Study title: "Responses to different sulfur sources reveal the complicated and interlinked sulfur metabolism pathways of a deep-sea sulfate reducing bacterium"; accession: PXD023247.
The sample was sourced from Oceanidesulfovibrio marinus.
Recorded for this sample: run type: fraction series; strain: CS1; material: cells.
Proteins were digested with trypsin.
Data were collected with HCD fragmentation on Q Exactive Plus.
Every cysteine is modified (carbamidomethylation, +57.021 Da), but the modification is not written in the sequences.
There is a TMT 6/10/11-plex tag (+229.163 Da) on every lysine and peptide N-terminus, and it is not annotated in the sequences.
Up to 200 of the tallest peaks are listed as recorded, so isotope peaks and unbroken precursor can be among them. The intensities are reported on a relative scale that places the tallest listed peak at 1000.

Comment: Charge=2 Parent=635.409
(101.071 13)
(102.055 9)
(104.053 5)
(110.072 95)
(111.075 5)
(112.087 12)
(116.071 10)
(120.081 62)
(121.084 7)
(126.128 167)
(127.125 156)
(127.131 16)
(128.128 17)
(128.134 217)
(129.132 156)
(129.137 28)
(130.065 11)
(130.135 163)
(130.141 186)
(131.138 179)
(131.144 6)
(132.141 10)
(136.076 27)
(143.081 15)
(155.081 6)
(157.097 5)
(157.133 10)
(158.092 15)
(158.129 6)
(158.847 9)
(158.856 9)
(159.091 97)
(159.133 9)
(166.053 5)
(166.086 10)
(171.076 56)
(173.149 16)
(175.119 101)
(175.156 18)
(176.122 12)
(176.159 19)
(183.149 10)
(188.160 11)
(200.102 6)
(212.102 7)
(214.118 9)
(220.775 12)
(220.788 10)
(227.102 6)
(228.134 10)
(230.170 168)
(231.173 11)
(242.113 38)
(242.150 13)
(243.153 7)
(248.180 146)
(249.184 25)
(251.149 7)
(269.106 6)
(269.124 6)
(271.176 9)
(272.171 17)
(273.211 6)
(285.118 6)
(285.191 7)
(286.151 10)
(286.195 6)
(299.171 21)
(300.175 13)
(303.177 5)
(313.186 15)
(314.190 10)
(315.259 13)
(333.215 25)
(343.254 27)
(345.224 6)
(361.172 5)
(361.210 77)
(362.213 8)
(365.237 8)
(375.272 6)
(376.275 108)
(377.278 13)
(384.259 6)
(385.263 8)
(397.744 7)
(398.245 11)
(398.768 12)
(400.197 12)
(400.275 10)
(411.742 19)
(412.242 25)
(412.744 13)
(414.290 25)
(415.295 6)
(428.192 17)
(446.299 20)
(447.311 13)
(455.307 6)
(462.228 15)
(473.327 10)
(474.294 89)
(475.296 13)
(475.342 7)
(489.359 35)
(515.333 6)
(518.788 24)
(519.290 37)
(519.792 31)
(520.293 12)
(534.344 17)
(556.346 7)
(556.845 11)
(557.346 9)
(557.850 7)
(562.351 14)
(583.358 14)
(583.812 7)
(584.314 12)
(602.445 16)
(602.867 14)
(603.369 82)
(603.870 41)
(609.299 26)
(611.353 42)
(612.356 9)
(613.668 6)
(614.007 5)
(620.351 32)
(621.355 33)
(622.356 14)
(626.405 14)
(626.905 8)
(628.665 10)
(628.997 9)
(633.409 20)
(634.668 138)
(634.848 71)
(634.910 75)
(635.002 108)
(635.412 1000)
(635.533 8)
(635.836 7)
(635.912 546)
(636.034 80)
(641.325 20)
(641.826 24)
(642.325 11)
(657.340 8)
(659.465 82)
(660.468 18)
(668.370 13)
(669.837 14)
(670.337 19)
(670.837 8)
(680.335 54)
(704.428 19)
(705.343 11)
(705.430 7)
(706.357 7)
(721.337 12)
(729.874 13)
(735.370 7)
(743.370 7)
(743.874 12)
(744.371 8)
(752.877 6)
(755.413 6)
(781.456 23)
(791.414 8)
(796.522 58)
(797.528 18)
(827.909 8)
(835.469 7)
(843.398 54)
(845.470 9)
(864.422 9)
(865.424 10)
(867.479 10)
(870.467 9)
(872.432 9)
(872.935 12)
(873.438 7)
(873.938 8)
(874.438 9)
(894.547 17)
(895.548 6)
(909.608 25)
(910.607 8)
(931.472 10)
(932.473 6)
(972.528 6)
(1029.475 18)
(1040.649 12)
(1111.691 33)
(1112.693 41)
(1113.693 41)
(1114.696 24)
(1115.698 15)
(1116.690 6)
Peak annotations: 376.275 is y1 +K, 489.359 is y2 +L, 602.445 is y3 +L, 659.465 is y4 +G, 796.522 is y5 +H, 398.768 is y5(2+), 909.608 is y6 +L, 455.307 is y6(2+), 361.210 is b1 +M, 474.294 is b2 +L, 611.353 is b3 +H, 668.370 is b4 +G, 781.456 is b5 +L, 894.547 is b6 +L, 333.215 is a1, 446.299 is a2, 583.358 is a3, 626.405 is precursor-H2O(2+), 635.412 is precursor(2+), 104.053 is M immonium, 110.072 is H immonium, 230.170 is whole tag, 126.128 is reporter, 127.125 is reporter, 127.131 is reporter, 128.128 is reporter, 128.134 is reporter, 129.132 is reporter, 129.137 is reporter, 130.135 is reporter, 130.141 is reporter, 131.138 is reporter, 131.144 is reporter, 111.075 is H immonium iso1, 132.141 is reporter iso1, 231.173 is whole tag iso1, 362.213 is b1 iso1, 377.278 is y1 iso1, 475.296 is b2 iso1, 612.356 is b3 iso1, 626.905 is precursor-H2O(2+) iso1, 635.912 is precursor(2+) iso1, 660.468 is y4 iso1, 797.528 is y5 iso1, 895.548 is b6 iso1, 910.607 is y6 iso1
ID: MLHGLLK
Chance of being right: 0.99
Chemical formula: C53[13C]8H106N12[15N]2O12S | Theoretical neutral mass: 1268.8044 Da | Bond coverage: 6 of 6 | Precursor neutral mass: 1268.803 Da